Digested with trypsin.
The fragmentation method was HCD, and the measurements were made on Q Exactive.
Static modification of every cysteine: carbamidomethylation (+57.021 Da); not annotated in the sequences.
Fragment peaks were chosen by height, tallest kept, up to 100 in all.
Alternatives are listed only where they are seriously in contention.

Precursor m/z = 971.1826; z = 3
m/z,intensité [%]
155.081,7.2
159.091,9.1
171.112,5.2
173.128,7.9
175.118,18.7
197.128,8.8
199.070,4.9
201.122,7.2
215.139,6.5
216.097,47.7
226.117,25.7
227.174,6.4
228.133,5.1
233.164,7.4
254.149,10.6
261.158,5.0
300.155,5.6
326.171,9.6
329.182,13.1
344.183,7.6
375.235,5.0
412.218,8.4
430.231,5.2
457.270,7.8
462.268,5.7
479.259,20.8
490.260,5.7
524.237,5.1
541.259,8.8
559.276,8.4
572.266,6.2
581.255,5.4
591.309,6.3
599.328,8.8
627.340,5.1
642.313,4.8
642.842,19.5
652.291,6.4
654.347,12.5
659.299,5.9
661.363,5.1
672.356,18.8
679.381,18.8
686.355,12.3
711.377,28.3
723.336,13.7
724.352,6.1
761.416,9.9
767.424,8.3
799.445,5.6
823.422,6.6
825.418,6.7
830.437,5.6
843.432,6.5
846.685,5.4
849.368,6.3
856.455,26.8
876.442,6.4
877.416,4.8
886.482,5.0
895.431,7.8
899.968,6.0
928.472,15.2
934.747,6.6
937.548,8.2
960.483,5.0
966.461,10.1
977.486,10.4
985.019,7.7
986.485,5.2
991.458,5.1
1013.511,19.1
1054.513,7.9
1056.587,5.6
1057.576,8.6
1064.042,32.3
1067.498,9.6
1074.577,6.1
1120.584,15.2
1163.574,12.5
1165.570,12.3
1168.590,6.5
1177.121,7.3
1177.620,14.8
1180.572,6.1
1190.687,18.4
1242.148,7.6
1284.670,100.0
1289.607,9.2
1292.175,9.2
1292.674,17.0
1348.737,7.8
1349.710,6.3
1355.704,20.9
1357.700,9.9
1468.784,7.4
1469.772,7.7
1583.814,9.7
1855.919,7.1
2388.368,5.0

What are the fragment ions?
y_1+ at 175.118; y_3+ at 375.235; y_4+ at 462.268; y_5+ at 599.328; y_6+ at 686.355; y_7+ at 799.445; y_8+ at 856.455; y_12+ at 1284.670; y_12++ at 642.842; y_13+ at 1355.704; y_14+ at 1468.784; y_15+ at 1583.814; y_17++ at 899.968; y_18++ at 928.472; y_19++ at 985.019; y_20++ at 1013.511; y_21++ at 1064.042; y_22++ at 1120.584; y_23++ at 1177.121; y_25++ at 1292.175; y_26++ at 1348.737; b_2+ at 216.097; b_3+ at 329.182; b_4+ at 430.231; b_5+ at 559.276; b_6+ at 672.356; b_8+ at 886.482; b_10+ at 1056.587; b_18+ at 1855.919; b_2-NH3+ at 199.070; b_4-H2O+ at 412.218; b_5-H2O+ at 541.259; b_6-H2O+ at 654.347; b_7-H2O+ at 767.424; internal GL at 171.112; internal SL-CO at 173.128; internal LT-H2O at 197.128; internal SL at 201.122; internal LT at 215.139; internal LI at 227.174; internal GLG at 228.133; internal DLA at 300.155; internal LTE-H2O at 326.171; internal LTE at 344.183; y_23++ iso1 at 1177.620; y_25++ iso1 at 1292.674

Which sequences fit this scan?
SQLTELITGLGSQDLAPMSLGLSHSLSR - confident

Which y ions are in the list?
y1, y3, y4, y5, y6, y7, y8, y12, y13, y14, y15, y17, y18, y19, y20, y21, y22, y23, y25 and y26.

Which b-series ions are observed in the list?
b2, b3, b4, b5, b6, b8, b10 and b18.